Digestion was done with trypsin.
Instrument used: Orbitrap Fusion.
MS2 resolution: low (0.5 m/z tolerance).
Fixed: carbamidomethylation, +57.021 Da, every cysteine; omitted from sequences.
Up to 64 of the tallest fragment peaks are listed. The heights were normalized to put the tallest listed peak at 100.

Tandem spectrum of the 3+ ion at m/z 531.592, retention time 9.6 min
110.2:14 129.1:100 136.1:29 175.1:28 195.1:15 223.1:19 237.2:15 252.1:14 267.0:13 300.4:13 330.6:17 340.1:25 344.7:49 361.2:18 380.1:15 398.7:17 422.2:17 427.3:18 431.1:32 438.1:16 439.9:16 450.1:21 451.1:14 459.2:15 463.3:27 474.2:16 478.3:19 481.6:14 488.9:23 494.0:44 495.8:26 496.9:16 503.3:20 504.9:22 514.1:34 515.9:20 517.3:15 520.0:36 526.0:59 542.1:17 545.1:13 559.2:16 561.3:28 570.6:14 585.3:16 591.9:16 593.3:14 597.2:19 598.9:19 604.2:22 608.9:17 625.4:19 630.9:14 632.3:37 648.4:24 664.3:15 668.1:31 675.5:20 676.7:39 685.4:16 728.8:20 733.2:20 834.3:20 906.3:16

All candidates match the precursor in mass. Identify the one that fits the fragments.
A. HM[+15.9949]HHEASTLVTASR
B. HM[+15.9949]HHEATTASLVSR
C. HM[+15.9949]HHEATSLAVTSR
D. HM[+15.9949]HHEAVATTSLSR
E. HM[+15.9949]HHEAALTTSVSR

Answer: B
Compare the matched b and y ions: 11 for A, 16 for B, 12 for C, 10 for D and 9 for E.

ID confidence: firm
Peaks accounted for: y1 at 175.1 | y3 at 361.2 | y4 at 474.2 | y5 at 561.3 | y6 at 632.3 | y8 at 834.3 | b4 at 559.2 | b5^2 at 344.7 | b6^2 at 380.1 | b7^2 at 431.1 | b8^2 at 481.6 | b2-H2O at 267.0